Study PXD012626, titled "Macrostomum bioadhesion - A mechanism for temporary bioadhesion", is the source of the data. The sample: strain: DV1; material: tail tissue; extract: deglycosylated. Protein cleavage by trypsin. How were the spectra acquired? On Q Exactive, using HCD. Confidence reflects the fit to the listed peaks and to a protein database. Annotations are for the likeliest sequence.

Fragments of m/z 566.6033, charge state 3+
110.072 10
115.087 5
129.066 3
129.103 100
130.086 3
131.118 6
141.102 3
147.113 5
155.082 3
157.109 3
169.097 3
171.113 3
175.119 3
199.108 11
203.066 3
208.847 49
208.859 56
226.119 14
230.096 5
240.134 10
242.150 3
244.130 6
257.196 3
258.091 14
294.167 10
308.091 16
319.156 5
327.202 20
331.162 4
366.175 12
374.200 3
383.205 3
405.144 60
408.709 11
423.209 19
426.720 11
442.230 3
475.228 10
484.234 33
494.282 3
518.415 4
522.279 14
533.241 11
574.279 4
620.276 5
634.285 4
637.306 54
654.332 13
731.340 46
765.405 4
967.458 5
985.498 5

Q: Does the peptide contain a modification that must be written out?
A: Yes: carbamidomethylation on C13.

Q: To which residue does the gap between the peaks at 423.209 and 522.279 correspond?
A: Between the peaks lies a gap of 99.070, matching valine (V), for which the residue mass is 99.068.

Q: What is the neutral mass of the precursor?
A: M = (m/z − 1.00728) × 3 = 1696.788 Da.

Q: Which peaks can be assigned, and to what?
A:
ion	m/z
y2 +C(+57.02)E	308.091
y3 +P	405.144
y4 +K	533.241
y5 +T	634.285
y6 +P	731.340
y6^2	366.175
b2 +RH	294.167
b3 +E	423.209
b4 +V	522.279
b5 +D	637.306
b5^2	319.156
b6 +K	765.405
b6^2	383.205
b7^2 +S	426.720
b8 +D	967.458
b8^2	484.234
b5-17	620.276
b6-18^2	374.200
b8-18^2	475.228
b10-18^2	574.279
a4	494.282
int(PT-28)	171.113
int(PT)	199.108
int(SD)	203.066
int(PC(+57.02)-28)	230.096
int(DK)	244.130
int(PC(+57.02))	258.091
int(PTK)	327.202
int(DKS)	331.162
int(DPTK)	442.230
imm H	110.072

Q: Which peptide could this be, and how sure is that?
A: RHEVDKSDPTKPC(+57.02)E (confident, 99%)

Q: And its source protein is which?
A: Uncharacterized protein (BOX15_Mlig017599g1, A0A267EEH9), residues 151 to 164.

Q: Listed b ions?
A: b2, b3, b4, b5, b6, b7 and b8.

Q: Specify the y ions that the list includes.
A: y2, y3, y4, y5 and y6.